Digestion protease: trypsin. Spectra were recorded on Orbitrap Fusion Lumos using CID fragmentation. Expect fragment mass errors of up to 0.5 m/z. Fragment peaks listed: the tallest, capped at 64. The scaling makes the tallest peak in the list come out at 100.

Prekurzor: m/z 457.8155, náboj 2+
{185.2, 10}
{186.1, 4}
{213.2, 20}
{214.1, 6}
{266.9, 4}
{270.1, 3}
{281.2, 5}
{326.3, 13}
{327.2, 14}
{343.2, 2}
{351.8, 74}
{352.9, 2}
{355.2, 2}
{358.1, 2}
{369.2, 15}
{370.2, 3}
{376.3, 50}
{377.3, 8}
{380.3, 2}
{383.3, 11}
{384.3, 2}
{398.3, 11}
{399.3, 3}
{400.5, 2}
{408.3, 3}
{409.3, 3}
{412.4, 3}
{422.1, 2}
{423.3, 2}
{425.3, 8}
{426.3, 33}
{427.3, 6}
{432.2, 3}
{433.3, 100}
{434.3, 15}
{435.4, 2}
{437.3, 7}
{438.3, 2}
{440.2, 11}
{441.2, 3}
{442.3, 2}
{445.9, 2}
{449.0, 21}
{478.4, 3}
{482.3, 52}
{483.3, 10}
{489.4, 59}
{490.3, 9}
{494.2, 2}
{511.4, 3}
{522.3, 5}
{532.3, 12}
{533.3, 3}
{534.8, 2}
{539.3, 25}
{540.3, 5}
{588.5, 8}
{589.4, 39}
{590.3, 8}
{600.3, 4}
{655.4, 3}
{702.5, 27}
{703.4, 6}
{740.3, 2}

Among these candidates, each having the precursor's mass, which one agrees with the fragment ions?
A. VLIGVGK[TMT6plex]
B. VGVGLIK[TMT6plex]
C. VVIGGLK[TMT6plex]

Result: A, VLIGVGK[TMT6plex]. The matched b and y ions number 12 for A, 5 for B and 6 for C.

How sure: 0.99
Ions assigned: y1 376.3; y2 433.3; y3 532.3; y4 589.4; y5 702.5; y5++ 351.8; y6++ 408.3; b2 213.2; b3 326.3; b4 383.3; b5 482.3; b6 539.3; a2 185.2; a4 355.2; a6 511.4; prec-H2O++ 449.0; y1 M+1 377.3; b4 M+1 384.3; y2 M+1 434.3; b5 M+1 483.3; y3 M+1 533.3; b6 M+1 540.3; y4 M+1 590.3; y5 M+1 703.4